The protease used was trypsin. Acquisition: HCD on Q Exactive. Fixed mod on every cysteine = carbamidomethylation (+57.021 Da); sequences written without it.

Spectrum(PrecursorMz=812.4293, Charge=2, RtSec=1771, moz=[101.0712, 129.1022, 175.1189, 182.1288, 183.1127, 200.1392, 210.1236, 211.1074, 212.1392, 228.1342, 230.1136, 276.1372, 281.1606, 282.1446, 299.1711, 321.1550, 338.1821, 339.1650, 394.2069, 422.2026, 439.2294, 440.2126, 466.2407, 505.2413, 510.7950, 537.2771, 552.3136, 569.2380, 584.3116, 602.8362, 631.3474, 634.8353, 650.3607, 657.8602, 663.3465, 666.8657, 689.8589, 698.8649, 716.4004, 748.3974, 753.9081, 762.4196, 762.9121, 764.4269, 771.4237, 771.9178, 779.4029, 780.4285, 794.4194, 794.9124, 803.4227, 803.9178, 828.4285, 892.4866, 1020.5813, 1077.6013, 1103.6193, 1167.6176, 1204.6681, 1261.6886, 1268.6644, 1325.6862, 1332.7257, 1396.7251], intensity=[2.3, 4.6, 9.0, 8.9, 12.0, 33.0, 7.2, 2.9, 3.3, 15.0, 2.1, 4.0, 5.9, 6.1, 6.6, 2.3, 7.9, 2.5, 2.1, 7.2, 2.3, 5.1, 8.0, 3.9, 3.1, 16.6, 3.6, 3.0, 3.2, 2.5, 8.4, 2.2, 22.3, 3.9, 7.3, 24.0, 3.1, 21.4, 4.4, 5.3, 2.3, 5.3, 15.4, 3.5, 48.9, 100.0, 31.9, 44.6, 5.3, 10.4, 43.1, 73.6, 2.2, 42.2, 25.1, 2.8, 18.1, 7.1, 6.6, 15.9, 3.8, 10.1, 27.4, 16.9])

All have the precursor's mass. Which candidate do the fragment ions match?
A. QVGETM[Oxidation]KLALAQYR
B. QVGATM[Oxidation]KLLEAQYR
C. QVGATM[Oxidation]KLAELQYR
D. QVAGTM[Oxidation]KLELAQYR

Result: D, QVAGTM[Oxidation]KLELAQYR.

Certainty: high
Explained peaks:
  175.1189 y1
  338.1821 y2
  466.2407 y3
  537.2771 y4
  650.3607 y5
  779.4029 y6
  892.4866 y7
  1020.5813 y8
  510.7950 y8^2
  1167.6176 y9
  584.3116 y9^2
  1268.6644 y10
  634.8353 y10^2
  1325.6862 y11
  663.3465 y11^2
  1396.7251 y12
  698.8649 y12^2
  748.3974 y13^2
  228.1342 b2
  299.1711 b3
  321.1550 y2-17
  1103.6193 y9-64
  552.3136 y9-64^2
  1204.6681 y10-64
  602.8362 y10-64^2
  1261.6886 y11-64
  631.3474 y11-64^2
  1332.7257 y12-64
  666.8657 y12-64^2
  689.8589 y12-18^2
  716.4004 y13-64^2
  210.1236 b2-18
  211.1074 b2-17
  281.1606 b3-18
  282.1446 b3-17
  339.1650 b4-17
  439.2294 b5-18
  440.2126 b5-17
  828.4285 b8-17
  101.0712 a1
  200.1392 a2
  780.4285 prec-64^2
  803.4227 prec-18^2
  803.9178 prec-17^2
  230.1136 int AGT
  276.1372 int M[Oxidation]K